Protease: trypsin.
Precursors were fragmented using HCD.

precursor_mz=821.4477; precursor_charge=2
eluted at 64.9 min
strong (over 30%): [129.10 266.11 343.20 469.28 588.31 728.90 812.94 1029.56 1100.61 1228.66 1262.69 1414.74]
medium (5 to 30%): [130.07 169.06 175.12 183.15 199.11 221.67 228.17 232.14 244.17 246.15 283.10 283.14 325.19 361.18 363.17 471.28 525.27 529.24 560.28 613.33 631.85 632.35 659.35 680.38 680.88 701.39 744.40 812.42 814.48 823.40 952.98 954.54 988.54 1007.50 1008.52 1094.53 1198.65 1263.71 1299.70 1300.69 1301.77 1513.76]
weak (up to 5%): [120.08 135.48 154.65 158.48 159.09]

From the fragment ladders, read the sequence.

The precursor is at m/z 821.4477, its charge is 2+, and its neutral mass is 1640.881 Da.

The y series goes from the C-terminus, and its starting value is water plus a proton (19.018):
y1 175.12: +156.10 = R
y2 232.14: +57.02 = G
y3 361.18: +129.04 = E
y5 588.31: +227.13 = maybe A + R, or L/I + N, or Q + V; order not shown
y6 701.39: +113.08 = L/I
y7 814.48: +113.09 = L/I
y9 1029.56: +215.08 = maybe N + T, or Q + S; order not shown
y10 1100.61: +71.05 = A
y11 1228.66: +128.05 = Q
y12 1299.70: +71.04 = A
y13 1414.74: +115.04 = D
Remaining mass between the last y ion and MH+: 227.15 = maybe A + R, or K + V; order not shown

b ions in order from the N-terminus, measured from a proton (1.007):
b2 228.17: +227.16 = maybe K + V; order not shown
b3 343.20: +115.03 = D
b(n) 613.33: +270.13 = maybe N + R; order not shown

So far the sequence reads <227.16>DAQA<215.08>LL<227.13>EGR, with masses in place of the unread parts. Any L could be I.

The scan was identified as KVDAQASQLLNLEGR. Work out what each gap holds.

227.16: KV, 227.163 by calculation
215.08: SQ, 215.091 by calculation
227.13: NL, 227.127 by calculation
The peptide's calculated mass is 1640.885 Da.

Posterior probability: 90%
Explained peaks: 175.12 y1 | 228.17 b2 | 232.14 y2 | 325.19 b3-H2O | 343.20 b3 | 361.18 y3 | 469.28 internal-QLLN | 525.27 b5-NH3 | 588.31 y5 | 613.33 b6 | 632.35 b12-H2O++ | 701.39 y6 | 812.94 p-NH3++ | 814.48 y7 | 1029.56 y9 | 1100.61 y10 | 1228.66 y11 | 1263.71 b12-H2O | 1299.70 y12 | 1414.74 y13